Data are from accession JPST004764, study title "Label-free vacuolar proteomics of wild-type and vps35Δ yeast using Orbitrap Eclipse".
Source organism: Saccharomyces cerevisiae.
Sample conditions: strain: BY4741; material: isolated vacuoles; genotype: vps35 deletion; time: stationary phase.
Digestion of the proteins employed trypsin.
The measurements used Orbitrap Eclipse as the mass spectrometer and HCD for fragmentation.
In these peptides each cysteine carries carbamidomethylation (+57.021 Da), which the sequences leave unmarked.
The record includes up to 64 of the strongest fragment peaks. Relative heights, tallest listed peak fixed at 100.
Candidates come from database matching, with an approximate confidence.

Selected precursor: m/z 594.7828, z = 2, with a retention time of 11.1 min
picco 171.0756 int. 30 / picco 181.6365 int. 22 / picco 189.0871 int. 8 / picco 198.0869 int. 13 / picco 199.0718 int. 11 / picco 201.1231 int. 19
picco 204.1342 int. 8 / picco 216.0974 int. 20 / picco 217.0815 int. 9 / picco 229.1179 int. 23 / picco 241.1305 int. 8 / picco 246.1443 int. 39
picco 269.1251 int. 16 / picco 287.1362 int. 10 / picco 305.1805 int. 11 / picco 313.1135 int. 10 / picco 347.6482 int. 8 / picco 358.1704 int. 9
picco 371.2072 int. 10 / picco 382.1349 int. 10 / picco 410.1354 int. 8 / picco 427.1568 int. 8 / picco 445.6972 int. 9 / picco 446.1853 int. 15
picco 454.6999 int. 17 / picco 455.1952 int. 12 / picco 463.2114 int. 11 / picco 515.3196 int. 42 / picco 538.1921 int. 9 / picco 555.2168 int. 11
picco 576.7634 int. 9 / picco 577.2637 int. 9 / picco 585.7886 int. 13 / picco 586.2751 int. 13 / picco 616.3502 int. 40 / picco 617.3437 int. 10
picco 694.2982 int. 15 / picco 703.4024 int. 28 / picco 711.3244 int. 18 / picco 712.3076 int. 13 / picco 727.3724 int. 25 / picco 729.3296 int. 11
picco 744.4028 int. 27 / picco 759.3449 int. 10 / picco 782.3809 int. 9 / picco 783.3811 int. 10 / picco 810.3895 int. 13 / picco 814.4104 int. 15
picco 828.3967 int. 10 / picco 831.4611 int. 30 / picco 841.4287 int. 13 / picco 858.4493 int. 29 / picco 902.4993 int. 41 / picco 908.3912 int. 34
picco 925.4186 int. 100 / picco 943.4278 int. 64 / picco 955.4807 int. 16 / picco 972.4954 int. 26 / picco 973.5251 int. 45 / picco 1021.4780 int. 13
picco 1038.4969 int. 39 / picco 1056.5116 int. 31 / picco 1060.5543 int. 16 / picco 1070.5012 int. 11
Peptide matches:
- ESNNQRVDLN (confidence 99%)
PTMs: none
Formula: C46H77N17O20
Calculated monoisotopic mass: 1187.5531 Da
Bonds covered: 8 of 9
From protein: Vacuolar protein sorting-associated protein 21 (VPS21, P36017)
Protein positions: 187-196
Species: Saccharomyces cerevisiae
Precursor neutral mass: 1187.551 Da
Peak identities:
a2+ 189.0871
b2-H2O+ 199.0718
b2+ 217.0815
y2-NH3+ 229.1179
y2+ 246.1443
b3-H2O+ 313.1135
internal-RVD 371.2072
b4-H2O+ 427.1568
b8-H2O++ 463.2114
b5-H2O+ 555.2168
parent-H2O++ 585.7886
parent-NH3++ 586.2751
y5+ 616.3502
b6-H2O+ 711.3244
b6-NH3+ 712.3076
y6-NH3+ 727.3724
b6+ 729.3296
y6+ 744.4028
b7-H2O+ 810.3895
b7+ 828.3967
y7-NH3+ 841.4287
y7+ 858.4493
b8-H2O+ 925.4186
b8+ 943.4278
y8+ 972.4954
b9-H2O+ 1038.4969
b9+ 1056.5116